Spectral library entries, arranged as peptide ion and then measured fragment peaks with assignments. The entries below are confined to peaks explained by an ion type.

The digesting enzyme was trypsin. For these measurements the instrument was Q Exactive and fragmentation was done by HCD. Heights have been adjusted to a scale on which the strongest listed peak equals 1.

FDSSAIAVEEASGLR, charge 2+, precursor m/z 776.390
- 120.081 : 0.37 [immonium F]
- 145.061 : 0.05 [int. SG]
- 157.133 : 0.03 [int. AI-28]
- 159.077 : 0.03 [int. SA]
- 175.119 : 0.14 [y1]
- 185.128 : 0.04 [int. AI]
- 228.098 : 0.14 [int. SSA-18]
- 235.108 : 0.09 [a2]
- 246.108 : 0.09 [int. SSA]
- 263.103 : 0.25 [b2]
- 332.125 : 0.04 [b3-18]
- 345.221 : 0.06 [y3]
- 350.134 : 0.10 [b3]
- 359.191 : 0.03 [int. SSAI]
- 361.135 : 0.09 [int. DSSA]
- 419.157 : 0.05 [b4-18]
- 429.200 : 0.03 [int. AVEE]
- 432.255 : 0.06 [y4]
- 490.193 : 0.10 [b5-18]
- 503.296 : 0.15 [y5]
- 508.204 : 0.10 [b5]
- 621.291 : 0.03 [b6]
- 632.335 : 0.16 [y6]
- 744.365 : 0.03 [y7-17]
- 761.381 : 0.38 [y7]
- 860.451 : 0.45 [y8]
- 913.463 : 0.05 [y9-18]
- 931.485 : 1.00 [y9]
- 1044.569 : 0.41 [y10]
- 1115.603 : 0.15 [y11]
- 1202.631 : 0.07 [y12]
- 1289.665 : 0.07 [y13]
Reliability: near certain

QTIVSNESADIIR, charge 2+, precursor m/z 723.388
- 175.119 : 0.27 [y1]
- 185.165 : 0.12 [int. IV-28]
- 187.107 : 0.07 [int. VS]
- 187.144 : 0.08 [int. TI-28]
- 197.129 : 0.04 [int. TI-18]
- 202.082 : 0.08 [int. SN]
- 202.119 : 0.09 [a2]
- 212.103 : 0.38 [b2-18]
- 213.087 : 0.09 [b2-17]
- 213.159 : 0.04 [int. IV]
- 215.139 : 0.07 [int. TI]
- 230.114 : 0.28 [b2]
- 288.203 : 0.08 [y2]
- 325.188 : 0.26 [b3-18]
- 326.174 : 0.08 [b3-17]
- 343.199 : 0.17 [b3]
- 401.287 : 0.25 [y3]
- 424.257 : 0.07 [b4-18]
- 425.241 : 0.07 [b4-17]
- 512.270 : 0.04 [b5-17]
- 516.311 : 0.05 [y4]
- 587.349 : 0.06 [y5]
- 674.382 : 0.30 [y6]
- 714.378 : 0.35 [precursor-18(2+)]
- 803.431 : 0.25 [y7]
- 917.467 : 0.29 [y8]
- 986.484 : 0.07 [y9-18]
- 987.475 : 0.09 [y9-17]
- 1004.502 : 1.00 [y9]
- 1027.477 : 0.05 [b10-18]
- 1085.556 : 0.05 [y10-18]
- 1103.570 : 0.60 [y10]
- 1216.657 : 0.27 [y11]
Reliability: near certain

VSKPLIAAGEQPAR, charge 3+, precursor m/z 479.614
- 158.092 : 0.06 [y1-17]
- 159.113 : 0.18 [a2]
- 169.097 : 0.08 [b2-18]
- 172.108 : 0.10 [y3(2+)]
- 175.119 : 0.47 [y1]
- 187.107 : 0.08 [b2]
- 240.098 : 0.08 [int. AGE-18]
- 258.109 : 0.12 [int. AGE]
- 315.129 : 0.05 [int. GEQ]
- 324.227 : 0.18 [int. PLI]
- 326.182 : 0.23 [y3-17]
- 343.210 : 0.94 [y3]
- 355.233 : 0.05 [b7(2+)]
- 395.267 : 0.12 [int. PLIA]
- 453.258 : 0.11 [y4-18]
- 454.244 : 0.13 [y4-17]
- 471.268 : 0.57 [y4]
- 507.328 : 0.08 [b5-18]
- 525.339 : 0.15 [b5]
- 600.313 : 0.22 [y5]
- 620.416 : 0.06 [b6-18]
- 638.420 : 0.11 [b6]
- 639.320 : 0.05 [y6-18]
- 640.307 : 0.05 [y6-17]
- 657.331 : 1.00 [y6]
- 691.449 : 0.07 [b7-18]
- 709.457 : 0.09 [b7]
- 728.369 : 0.52 [y7]
- 799.410 : 0.40 [y8]
- 1122.627 : 0.06 [y11]
Reliability: near certain

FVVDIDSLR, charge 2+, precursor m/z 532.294
- 120.081 : 1.00 [immonium F]
- 158.094 : 0.03 [y1-17]
- 173.129 : 0.02 [int. SL-28]
- 175.119 : 0.13 [y1]
- 187.108 : 0.03 [int. VD-28]
- 201.124 : 0.03 [int. SL]
- 215.103 : 0.04 [int. VD]
- 219.149 : 0.98 [a2]
- 247.144 : 0.37 [b2]
- 271.175 : 0.03 [y2-17]
- 375.234 : 0.26 [y3]
- 473.236 : 0.03 [y4-17]
- 490.264 : 0.13 [y4]
- 603.347 : 0.39 [y5]
- 718.373 : 0.39 [y6]
- 817.442 : 0.82 [y7]
- 916.501 : 0.06 [y8]
Reliability: near certain